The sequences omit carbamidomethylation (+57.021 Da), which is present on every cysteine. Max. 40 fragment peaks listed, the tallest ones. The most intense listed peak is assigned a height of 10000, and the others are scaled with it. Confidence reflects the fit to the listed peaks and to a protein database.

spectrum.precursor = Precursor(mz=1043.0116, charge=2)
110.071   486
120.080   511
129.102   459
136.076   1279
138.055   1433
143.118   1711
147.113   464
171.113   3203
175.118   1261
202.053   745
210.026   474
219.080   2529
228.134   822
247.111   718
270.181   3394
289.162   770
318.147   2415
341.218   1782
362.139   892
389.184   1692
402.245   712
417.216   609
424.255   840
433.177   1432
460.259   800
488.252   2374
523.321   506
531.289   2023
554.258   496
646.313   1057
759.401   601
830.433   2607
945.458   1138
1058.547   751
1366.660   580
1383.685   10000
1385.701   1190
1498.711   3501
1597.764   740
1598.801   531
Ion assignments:
| m/z | ion |
|---|---|
| 175.12 | y1 |
| 289.16 | y2 |
| 402.25 | y3 |
| 531.29 | y4 |
| 646.31 | y5 |
| 759.40 | y6 |
| 830.43 | y7 |
| 945.46 | y8 |
| 1058.55 | y9 |
| 1383.69 | y12 |
| 1498.71 | y13 |
| 1597.76 | y14 |
| 171.11 | b2 |
| 270.18 | b3 |
| 341.22 | b4 |
| 488.25 | b5 |
| 1366.66 | y12-NH3 |
| 424.26 | b5-CH4SO |
| 523.32 | b6-CH4SO |
| 143.12 | a2 |
| 460.26 | a5 |
| 219.08 | AM[Oxidation] internal |
| 228.13 | NL internal |
| 247.11 | M[Oxidation]V internal |
| 318.15 | VAM[Oxidation] internal |
| 362.14 | M[Oxidation]VD internal |
| 417.22 | VVAM[Oxidation] internal |
| 433.18 | AM[Oxidation]VD internal |
| 554.26 | PNNLD internal |
Suggested sequence: AVVAM[Oxidation]VDPNNLDALDELNR (90%)
Modified residues: oxidation on M5; Calculated monoisotopic mass: 2084.0208 Da; Error: -5.8 ppm; Cleavages seen: 15 of 18; Neutral mass: 2084.009 Da

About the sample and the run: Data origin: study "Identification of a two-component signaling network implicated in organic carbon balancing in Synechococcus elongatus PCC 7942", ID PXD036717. Species of origin: Synechococcus elongatus PCC 7942 = FACHB-805. Sample details: strain: PCC 7942; material: cells; genotype: sucrose export strain (CscB-SPS); extract: streptavidin-enriched biotinylated proteins; comparison: RpaA-APEX2 bait versus parent strain without fusion. Proteolytic enzyme: trypsin. Data were collected on Q Exactive. Fragment peaks have been charge-reduced to 1+ wherever their charge could be determined.